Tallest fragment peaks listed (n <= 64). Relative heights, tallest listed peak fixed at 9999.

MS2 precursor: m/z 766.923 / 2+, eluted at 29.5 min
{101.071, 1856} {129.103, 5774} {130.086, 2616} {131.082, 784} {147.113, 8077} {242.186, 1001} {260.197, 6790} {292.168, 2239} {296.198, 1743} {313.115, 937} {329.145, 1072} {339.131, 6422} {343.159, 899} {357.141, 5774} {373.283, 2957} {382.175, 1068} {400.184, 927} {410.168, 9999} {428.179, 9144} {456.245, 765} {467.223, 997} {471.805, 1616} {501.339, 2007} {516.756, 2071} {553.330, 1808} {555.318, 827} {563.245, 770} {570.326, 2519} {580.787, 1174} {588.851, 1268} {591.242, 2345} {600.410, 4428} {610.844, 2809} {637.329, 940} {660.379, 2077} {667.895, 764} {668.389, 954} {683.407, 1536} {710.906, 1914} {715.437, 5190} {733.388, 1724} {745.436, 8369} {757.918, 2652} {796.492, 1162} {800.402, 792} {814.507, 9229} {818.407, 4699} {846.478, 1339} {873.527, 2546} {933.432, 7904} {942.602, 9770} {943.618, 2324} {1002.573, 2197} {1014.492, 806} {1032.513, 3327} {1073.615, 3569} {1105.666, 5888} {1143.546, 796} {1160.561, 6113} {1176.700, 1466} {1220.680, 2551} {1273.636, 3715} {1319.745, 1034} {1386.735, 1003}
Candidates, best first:
  (-17.03)-QSGTAYKVDVQLLK (very strong, 99%)
Modifications: cyclisation to pyroglutamate on the N-terminus; Calculated monoisotopic mass: 1531.8246 Da; Bond coverage: 11 of 13; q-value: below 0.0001; Protein match: S-layer protein (slp, Q6M088); Species: Methanococcus maripaludis; Precursor neutral mass: 1531.831 Da
Ion assignments:
m/z 410.168: b5-18
m/z 942.602: y8
m/z 814.507: y7
m/z 428.179: b5
m/z 147.113: y1
m/z 933.432: b9
m/z 260.197: y2
m/z 339.131: b4-18
m/z 1160.561: b11
m/z 1105.666: y9
m/z 129.103: y1-18
m/z 357.141: b4
m/z 715.437: y6
m/z 818.407: b8
m/z 600.410: y5
m/z 1273.636: b12
m/z 1032.513: b10
m/z 373.283: y3
m/z 757.918: precursor-18^2+
m/z 130.086: y1-17
m/z 591.242: b6
m/z 292.168: int(YK)
m/z 516.756: b10^2+
m/z 501.339: y4
m/z 101.071: Imm-Q
m/z 553.330: y9^2+
m/z 471.805: y8^2+
m/z 1176.700: y10
m/z 588.851: y10^2+
m/z 580.787: b11^2+
m/z 796.492: y7-18
m/z 329.145: a4
m/z 1386.735: b13
m/z 242.186: y2-18
m/z 467.223: b9^2+
m/z 637.329: b12^2+
m/z 400.184: a5
m/z 1014.492: b10-18
m/z 1143.546: b11-17
m/z 800.402: b8-18
m/z 563.245: a6
m/z 456.245: int(DVQL)
m/z 667.895: y12^2+
Probably mixed in: ITVFAEKPGFVIGR, charge 2, m/z 767.45; its peaks: y7 745.436, y9 1002.573, y10 1073.615, y11 1220.680, y12 1319.745

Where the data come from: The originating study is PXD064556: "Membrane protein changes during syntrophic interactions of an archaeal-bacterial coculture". The study covers Nitratidesulfovibrio vulgaris str. Hildenborough and Methanococcus maripaludis S2. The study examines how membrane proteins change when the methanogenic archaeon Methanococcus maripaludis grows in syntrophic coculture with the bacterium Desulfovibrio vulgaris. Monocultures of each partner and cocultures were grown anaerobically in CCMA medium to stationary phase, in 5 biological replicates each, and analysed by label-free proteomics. Conditions of this sample: treatment: monoculture; material: whole cells; medium: CCMA medium, anaerobic, 37 °C; time: stationary phase. Proteolysis was carried out with trypsin. Measured on Orbitrap Exploris 480 (HCD).